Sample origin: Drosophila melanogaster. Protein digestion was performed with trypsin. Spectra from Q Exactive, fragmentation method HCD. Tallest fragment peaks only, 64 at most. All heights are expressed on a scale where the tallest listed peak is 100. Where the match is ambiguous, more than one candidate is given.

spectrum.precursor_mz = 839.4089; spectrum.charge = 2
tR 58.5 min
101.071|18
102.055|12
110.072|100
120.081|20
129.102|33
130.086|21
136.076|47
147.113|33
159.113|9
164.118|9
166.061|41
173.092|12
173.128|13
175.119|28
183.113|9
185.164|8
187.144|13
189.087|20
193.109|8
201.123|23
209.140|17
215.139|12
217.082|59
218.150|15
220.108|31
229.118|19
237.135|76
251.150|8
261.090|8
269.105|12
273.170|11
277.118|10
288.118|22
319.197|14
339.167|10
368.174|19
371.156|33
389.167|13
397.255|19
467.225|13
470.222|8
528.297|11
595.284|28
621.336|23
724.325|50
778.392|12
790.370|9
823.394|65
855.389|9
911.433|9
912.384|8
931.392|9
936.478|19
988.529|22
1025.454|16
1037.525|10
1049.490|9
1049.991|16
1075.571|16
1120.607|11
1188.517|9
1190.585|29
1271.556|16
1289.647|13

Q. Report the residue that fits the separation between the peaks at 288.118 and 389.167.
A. For a gap of 101.049, the match is threonine (T), with residue mass 101.048.

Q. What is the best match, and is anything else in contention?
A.
  SEATVDSPLSYMHIK (0.99)

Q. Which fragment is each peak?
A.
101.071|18 n/a
102.055|12 immonium E
110.072|100 immonium H
120.081|20 n/a
129.102|33 y1-H2O
130.086|21 y1-NH3
136.076|47 immonium Y
147.113|33 y1
159.113|9 n/a
164.118|9 n/a
166.061|41 n/a
173.092|12 n/a
173.128|13 n/a
175.119|28 n/a
183.113|9 n/a
185.164|8 n/a
187.144|13 n/a
189.087|20 a2
193.109|8 n/a
201.123|23 n/a
209.140|17 n/a
215.139|12 n/a
217.082|59 b2
218.150|15 n/a
220.108|31 n/a
229.118|19 n/a
237.135|76 n/a
251.150|8 n/a
261.090|8 n/a
269.105|12 n/a
273.170|11 n/a
277.118|10 n/a
288.118|22 b3
319.197|14 n/a
339.167|10 n/a
368.174|19 n/a
371.156|33 b4-H2O
389.167|13 b4
397.255|19 y3
467.225|13 n/a
470.222|8 b5-H2O
528.297|11 y4
595.284|28 n/a
621.336|23 n/a
724.325|50 n/a
778.392|12 y6
790.370|9 n/a
823.394|65 n/a
855.389|9 n/a
911.433|9 n/a
912.384|8 n/a
931.392|9 n/a
936.478|19 n/a
988.529|22 y8
1025.454|16 n/a
1037.525|10 n/a
1049.490|9 n/a
1049.991|16 n/a
1075.571|16 n/a
1120.607|11 n/a
1188.517|9 n/a
1190.585|29 y10
1271.556|16 n/a
1289.647|13 y11

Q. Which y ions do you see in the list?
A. y1, y3, y4, y6, y8, y10 and y11.

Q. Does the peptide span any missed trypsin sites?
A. No.

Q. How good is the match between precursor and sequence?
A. Referenced to the computed m/z of 839.4113, the error is -2.8 ppm.